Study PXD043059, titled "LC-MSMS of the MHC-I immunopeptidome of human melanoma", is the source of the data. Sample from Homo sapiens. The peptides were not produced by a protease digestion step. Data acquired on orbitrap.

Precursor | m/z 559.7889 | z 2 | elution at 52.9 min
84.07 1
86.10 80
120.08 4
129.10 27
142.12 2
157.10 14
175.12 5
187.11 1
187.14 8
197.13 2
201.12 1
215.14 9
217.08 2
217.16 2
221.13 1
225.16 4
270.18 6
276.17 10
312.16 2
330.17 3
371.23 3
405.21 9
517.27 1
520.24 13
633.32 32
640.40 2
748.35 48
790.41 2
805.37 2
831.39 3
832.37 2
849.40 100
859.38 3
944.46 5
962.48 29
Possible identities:
- GVITDLDETR (prob. 99%)
Molecular formula: C46H79N13O19
Explained intensity: 94%
Protein match: Copine-3 (CPNE3, O75131)
Protein's organism: Homo sapiens
Neutral mass: 1117.563 Da
Matched peaks:
175.12: y1+ +R
276.17: y2+ +T
405.21: y3+ +E
520.24: y4+ +D
633.32: y5+ +L
748.35: y6+ +D
849.40: y7+ +T
962.48: y8+ +I
157.10: b2+ +GV
270.18: b3+ +I
371.23: b4+ +T
944.46: b9+
831.39: y7-H2O+
832.37: y7-NH3+
129.10: a2+
187.14: IT-CO internal
197.13: IT-H2O internal
215.14: IT internal
217.08: TD internal
312.16: ITD-H2O internal
330.17: ITD internal
86.10: imm L/I